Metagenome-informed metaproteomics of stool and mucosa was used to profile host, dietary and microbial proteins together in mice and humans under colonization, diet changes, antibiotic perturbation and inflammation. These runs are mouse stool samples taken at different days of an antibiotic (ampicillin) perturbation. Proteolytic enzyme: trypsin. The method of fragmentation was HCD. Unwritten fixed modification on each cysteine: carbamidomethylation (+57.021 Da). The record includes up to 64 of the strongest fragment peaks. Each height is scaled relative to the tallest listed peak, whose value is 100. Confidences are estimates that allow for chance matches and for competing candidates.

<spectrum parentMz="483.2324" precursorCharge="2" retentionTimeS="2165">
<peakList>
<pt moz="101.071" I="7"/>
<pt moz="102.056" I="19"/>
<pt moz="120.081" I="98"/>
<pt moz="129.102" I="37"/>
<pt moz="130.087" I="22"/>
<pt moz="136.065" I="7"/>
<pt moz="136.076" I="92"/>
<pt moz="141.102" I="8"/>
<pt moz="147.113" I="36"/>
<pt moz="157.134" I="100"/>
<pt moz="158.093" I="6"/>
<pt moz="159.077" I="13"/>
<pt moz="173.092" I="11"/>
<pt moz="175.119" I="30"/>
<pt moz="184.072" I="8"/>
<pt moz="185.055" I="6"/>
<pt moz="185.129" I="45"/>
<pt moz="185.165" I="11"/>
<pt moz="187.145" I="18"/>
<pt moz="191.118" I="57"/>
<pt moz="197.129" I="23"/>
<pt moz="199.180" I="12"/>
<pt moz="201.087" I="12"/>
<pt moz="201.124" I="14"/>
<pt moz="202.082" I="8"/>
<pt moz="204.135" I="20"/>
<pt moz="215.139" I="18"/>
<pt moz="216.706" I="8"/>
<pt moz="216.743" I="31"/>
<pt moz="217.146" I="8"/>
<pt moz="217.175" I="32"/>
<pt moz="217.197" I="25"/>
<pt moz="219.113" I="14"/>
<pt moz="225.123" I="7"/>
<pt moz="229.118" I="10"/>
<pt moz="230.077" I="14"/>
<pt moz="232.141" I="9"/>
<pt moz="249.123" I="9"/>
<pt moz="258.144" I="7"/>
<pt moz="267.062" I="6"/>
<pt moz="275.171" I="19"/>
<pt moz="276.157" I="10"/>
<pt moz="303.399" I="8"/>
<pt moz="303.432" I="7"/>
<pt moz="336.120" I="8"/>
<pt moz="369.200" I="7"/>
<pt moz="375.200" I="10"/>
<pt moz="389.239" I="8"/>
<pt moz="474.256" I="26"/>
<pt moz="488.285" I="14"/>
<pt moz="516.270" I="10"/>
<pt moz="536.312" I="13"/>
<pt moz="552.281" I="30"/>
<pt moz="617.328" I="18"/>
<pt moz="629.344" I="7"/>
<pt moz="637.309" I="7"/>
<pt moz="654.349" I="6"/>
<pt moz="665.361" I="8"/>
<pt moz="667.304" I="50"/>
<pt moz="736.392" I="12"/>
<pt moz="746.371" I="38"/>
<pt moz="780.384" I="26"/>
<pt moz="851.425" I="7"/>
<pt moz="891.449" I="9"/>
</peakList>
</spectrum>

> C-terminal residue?
Lysine [K].

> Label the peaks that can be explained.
{"F immonium": 120.081, "y1-H2O": 129.102, "y1": 147.113, "y1-NH3": 130.087, "E immonium": 102.056, "b2": 230.077, "y4": 536.312, "y6": 736.392, "y2": 276.157, "a2": 202.082, "y3": 389.239, "y5": 665.361, "y2-H2O": 258.144, "y7": 851.425}

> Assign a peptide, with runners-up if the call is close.
  NDAEFLEK - 99%

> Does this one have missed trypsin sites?
Zero missed sites.

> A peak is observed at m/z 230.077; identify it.
The ion b2 gives the peak at m/z 230.077; it corresponds to the first 2 residues (ND), charge 1+.

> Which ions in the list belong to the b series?
b2.

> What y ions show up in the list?
y1, y2, y3, y4, y5, y6 and y7.